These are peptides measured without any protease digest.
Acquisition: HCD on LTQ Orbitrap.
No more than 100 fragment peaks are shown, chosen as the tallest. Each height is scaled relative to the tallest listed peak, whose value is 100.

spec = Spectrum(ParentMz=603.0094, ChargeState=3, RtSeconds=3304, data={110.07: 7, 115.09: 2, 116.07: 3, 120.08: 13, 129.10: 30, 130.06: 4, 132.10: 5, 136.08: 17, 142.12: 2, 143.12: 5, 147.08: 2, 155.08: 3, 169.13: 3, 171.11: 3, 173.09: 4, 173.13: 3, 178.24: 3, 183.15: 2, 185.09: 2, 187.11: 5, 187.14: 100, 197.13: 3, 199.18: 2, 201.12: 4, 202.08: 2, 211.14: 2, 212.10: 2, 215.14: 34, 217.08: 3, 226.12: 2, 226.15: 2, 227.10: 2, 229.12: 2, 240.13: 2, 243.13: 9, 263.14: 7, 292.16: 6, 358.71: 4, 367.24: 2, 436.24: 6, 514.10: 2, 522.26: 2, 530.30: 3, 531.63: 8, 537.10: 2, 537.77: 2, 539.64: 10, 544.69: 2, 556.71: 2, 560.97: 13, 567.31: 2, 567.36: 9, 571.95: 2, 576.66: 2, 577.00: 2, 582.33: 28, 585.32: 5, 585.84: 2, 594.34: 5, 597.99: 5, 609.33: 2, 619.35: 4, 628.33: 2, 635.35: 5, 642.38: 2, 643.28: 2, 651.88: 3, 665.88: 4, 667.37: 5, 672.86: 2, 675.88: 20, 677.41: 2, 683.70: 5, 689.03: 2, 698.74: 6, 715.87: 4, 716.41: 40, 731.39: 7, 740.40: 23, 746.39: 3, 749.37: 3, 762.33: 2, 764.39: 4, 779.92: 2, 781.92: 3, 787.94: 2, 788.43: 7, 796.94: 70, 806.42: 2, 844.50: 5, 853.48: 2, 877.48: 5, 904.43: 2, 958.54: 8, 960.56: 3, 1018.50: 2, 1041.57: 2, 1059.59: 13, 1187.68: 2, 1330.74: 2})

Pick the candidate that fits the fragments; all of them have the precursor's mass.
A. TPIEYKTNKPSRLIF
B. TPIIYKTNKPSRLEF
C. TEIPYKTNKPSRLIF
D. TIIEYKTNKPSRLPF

D
How many b and y ions does each candidate match? 1 for A, 1 for B, 1 for C and 15 for D.

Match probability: 99%
Assigned peaks:
F immonium	120.08
Y immonium	136.08
internal LP-CO	183.15
internal PS	185.09
a2	187.14
b2-H2O	197.13
internal LP	211.14
b2	215.14
internal KP	226.15
internal IE	243.13
y2	263.14
internal YK	292.16
y6²⁺	358.71
internal RLP	367.24
internal EYKT	522.26
y9²⁺	530.30
y13³⁺	531.63
y10²⁺	594.34
y5	619.35
y11-NH3²⁺	667.37
y11²⁺	675.88
y6	716.41
b6-NH3	731.39
y12²⁺	740.40
y13-H2O²⁺	787.94
y13-NH3²⁺	788.43
y13²⁺	796.94
y7	844.50
y14²⁺	853.48
y8	958.54
y9-H2O	1041.57
y9	1059.59
y10	1187.68